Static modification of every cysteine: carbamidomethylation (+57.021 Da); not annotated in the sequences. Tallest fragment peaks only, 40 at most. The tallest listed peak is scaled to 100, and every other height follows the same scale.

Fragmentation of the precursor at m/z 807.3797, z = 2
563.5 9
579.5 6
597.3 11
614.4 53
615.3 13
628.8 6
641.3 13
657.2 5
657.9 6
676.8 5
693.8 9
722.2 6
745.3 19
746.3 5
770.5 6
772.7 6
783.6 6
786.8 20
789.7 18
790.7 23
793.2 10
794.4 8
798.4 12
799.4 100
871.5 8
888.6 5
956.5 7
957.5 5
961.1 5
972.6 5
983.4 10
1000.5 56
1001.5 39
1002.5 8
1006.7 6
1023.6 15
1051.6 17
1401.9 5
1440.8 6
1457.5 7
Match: none found
Precursor neutral mass: 1612.745 Da

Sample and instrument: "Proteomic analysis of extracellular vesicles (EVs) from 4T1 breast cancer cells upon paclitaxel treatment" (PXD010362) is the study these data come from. The analysed material came from Mus musculus. Sample conditions: strain: 4T1; material: extracellular vesicles; treatment: vehicle (cremophor); time: 72 h; medium: EV-depleted medium with 5% FBS. Mass spectrometer used: LTQ Orbitrap Elite. Fragment masses are of low resolution, good to about 0.5 m/z.